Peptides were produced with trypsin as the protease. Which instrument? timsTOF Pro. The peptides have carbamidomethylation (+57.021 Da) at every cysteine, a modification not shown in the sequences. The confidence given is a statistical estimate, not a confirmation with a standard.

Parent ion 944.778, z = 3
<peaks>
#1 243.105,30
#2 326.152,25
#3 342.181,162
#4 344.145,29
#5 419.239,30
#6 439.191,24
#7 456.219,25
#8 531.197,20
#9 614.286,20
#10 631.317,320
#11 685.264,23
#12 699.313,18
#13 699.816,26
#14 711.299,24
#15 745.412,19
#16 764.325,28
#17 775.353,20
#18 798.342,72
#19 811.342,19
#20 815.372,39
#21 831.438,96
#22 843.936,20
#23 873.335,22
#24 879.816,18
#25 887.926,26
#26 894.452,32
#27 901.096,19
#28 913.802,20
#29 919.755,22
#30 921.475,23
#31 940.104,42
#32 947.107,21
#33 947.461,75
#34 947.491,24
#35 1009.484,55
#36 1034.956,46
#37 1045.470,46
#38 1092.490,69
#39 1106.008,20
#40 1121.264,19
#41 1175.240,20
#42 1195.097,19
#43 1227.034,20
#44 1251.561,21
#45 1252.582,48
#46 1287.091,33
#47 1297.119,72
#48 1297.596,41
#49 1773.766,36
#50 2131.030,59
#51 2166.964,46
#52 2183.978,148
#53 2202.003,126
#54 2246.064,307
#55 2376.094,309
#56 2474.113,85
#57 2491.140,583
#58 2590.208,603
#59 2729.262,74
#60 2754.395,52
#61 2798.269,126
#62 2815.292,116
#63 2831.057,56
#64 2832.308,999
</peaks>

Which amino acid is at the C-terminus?
Arginine (R)

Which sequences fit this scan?
NQVNMDIDDTHLTFEIDSIPDFPR
Conf.: 99%
Lower-ranked matches: -

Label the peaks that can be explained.
y3+ 419.239, y5+ 631.317, y7+ 831.438, y14++ 843.936, y15++ 894.452, y17++ 1009.484, y18+ 2131.030, y19+ 2246.064, y21+ 2491.140, y22+ 2590.208, b2+ 243.105, b3+ 342.181, b4+ 456.219, b7+ 815.372, b15+ 1773.766, b19+ 2202.003, y5-NH3+ 614.286, y21-NH3+ 2474.113, y22-NH3++ 1287.091, b4-NH3+ 439.191, b6-NH3+ 685.264, b7-NH3+ 798.342, b19-H2O+ 2183.978, b19-H2O++ 1092.490, precursor+ 2832.308, int DID 344.145